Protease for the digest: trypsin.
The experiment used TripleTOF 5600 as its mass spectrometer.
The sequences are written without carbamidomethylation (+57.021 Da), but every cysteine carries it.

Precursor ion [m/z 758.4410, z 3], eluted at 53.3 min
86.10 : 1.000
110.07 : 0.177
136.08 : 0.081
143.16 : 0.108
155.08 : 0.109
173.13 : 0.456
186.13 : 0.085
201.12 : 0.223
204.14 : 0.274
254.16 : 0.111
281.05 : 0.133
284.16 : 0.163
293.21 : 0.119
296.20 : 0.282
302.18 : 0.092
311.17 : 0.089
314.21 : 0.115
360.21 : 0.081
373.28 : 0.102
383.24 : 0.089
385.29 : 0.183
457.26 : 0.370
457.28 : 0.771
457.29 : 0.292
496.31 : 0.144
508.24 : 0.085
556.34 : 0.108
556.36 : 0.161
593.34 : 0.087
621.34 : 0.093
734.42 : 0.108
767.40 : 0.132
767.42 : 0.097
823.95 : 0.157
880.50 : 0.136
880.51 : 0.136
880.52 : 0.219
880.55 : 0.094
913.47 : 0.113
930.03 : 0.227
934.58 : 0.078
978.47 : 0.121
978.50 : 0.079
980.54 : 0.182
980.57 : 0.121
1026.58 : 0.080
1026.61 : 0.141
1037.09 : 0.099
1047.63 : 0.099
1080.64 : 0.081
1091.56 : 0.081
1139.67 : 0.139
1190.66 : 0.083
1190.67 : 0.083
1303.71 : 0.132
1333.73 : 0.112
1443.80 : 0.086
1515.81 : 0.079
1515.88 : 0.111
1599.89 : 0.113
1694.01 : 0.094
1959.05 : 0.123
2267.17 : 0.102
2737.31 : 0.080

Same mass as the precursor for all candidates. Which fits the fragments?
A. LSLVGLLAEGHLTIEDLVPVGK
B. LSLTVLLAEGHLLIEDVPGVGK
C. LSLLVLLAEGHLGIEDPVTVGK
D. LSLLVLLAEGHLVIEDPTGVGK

B, namely LSLTVLLAEGHLLIEDVPGVGK. Number of matched b and y ions: 6 for A, 16 for B, 6 for C and 6 for D.

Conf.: 99%
Ion assignments: imm L/I at 86.10, imm H at 110.07, a2 at 173.13, b2 at 201.12, y2 at 204.14, b3-H2O at 296.20, int(PGVG) at 311.17, b3 at 314.21, y9++ at 457.26, y5 at 457.28, b5-H2O at 496.31, y6 at 556.34, y15++ at 767.42, y16++ at 823.95, y17++ at 880.50, y18++ at 930.03, y19++ at 980.57, y10 at 1026.58, y20++ at 1037.09, y21++ at 1080.64, y11 at 1139.67, y13 at 1333.73, y15-H2O at 1515.81